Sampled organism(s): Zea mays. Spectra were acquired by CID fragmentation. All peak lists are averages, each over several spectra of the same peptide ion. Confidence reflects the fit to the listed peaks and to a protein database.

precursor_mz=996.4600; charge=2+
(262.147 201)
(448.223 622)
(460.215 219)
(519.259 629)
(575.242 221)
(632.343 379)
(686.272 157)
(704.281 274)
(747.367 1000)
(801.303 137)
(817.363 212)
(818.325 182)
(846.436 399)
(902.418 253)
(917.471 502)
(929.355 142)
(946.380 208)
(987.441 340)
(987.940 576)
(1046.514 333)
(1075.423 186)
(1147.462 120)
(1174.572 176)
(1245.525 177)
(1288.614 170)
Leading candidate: GMGLTDENQEAVDLAWSR
Conf.: 99%
Could also be: nothing close
PTMs: none
Chemical formula: C83H130N24O31S
Explained intensity: 98%
Bonds covered: 14 of 17
Order taken from the database: G1-M2, G3-L4, S17-R18
Peak annotations:
* 262.15 = y2
* 448.22 = y3
* 460.22 = b5
* 519.26 = y4
* 575.24 = b6
* 632.34 = y5
* 686.27 = b7-H2O
* 704.28 = b7
* 747.37 = y6
* 801.30 = b8-NH3
* 817.36 = y14 2+
* 818.33 = b8
* 846.44 = y7
* 902.42 = y16 2+
* 917.47 = y8
* 929.36 = b9-NH3
* 946.38 = b9
* 987.44 = prec-H2O 2+
* 987.94 = prec-NH3 2+
* 1046.51 = y9
* 1075.42 = b10
* 1174.57 = y10
* 1245.53 = b12
* 1288.61 = y11